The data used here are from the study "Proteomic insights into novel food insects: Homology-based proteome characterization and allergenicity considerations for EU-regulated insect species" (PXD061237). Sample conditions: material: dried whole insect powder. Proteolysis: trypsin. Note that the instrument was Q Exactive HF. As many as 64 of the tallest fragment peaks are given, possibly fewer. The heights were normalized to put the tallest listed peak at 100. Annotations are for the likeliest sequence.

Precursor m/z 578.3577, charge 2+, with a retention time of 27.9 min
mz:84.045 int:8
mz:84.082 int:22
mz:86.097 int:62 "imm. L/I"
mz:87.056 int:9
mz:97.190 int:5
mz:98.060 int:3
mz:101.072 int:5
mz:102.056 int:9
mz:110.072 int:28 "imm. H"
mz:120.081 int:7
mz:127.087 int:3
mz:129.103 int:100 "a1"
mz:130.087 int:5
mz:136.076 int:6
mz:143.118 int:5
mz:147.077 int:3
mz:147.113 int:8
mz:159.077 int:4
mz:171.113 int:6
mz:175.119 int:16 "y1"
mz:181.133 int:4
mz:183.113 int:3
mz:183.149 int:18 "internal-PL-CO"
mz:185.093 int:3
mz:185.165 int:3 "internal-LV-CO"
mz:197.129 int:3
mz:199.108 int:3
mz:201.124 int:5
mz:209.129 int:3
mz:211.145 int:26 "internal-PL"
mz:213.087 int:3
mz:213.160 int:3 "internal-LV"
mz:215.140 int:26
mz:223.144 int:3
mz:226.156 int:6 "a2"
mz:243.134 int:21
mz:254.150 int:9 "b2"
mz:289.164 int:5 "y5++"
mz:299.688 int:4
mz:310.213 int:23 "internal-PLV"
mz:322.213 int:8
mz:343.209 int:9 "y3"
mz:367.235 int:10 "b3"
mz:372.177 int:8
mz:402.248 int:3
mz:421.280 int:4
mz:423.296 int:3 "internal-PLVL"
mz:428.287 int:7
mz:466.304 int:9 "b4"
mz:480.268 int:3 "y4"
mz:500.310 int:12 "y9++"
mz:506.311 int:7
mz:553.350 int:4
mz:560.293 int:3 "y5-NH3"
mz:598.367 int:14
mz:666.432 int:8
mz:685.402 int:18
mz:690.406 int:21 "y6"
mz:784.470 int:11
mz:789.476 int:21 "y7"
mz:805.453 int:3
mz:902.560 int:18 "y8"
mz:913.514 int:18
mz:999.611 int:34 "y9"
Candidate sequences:
1. (+57.02)-VPLVLPHPAR (probable, 85%)
Modified residues: carbamidomethylation on the N-terminus; Elemental formula: C54H90N16O12; Monoisotopic mass: 1154.6924 Da; Matched intensity: 59%; Bonds covered: 8 of 9; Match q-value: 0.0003; Measured neutral mass: 1154.701 Da